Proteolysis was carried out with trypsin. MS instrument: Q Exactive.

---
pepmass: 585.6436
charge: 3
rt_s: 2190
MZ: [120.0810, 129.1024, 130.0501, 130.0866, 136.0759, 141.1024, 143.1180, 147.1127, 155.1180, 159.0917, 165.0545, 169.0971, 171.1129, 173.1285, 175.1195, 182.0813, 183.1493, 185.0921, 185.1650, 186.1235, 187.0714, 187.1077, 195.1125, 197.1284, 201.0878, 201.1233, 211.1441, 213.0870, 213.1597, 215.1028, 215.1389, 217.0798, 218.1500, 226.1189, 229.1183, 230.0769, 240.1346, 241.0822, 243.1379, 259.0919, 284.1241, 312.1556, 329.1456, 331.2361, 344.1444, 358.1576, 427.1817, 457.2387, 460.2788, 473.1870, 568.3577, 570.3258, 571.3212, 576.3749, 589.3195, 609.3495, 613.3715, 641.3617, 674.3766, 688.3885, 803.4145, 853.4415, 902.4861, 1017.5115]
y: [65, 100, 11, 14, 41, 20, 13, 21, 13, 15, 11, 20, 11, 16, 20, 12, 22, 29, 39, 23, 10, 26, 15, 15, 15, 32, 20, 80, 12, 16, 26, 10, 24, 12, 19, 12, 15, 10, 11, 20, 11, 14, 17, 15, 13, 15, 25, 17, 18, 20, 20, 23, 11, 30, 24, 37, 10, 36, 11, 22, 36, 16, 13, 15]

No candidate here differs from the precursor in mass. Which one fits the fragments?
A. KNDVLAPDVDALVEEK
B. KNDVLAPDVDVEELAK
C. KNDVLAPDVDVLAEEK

Choose B, KNDVLAPDVDVEELAK.

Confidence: secure, 99%
Ions assigned: 129.1024 y_1-18 | 130.0866 y_1-17 | 147.1127 y_1 | 201.1233 y_2-17 | 218.1500 y_2 | 226.1189 b_2-17 | 284.1241 internal APD | 312.1556 internal PDV | 329.1456 internal NDV | 331.2361 y_3 | 344.1444 internal DVE | 427.1817 internal PDVD | 457.2387 b_4 | 460.2788 y_4 | 473.1870 internal DVEE | 570.3258 b_5 | 589.3195 y_5 | 613.3715 a_6 | 641.3617 b_6 | 688.3885 y_6 | 803.4145 y_7 | 853.4415 b_8 | 902.4861 y_8 | 1017.5115 y_9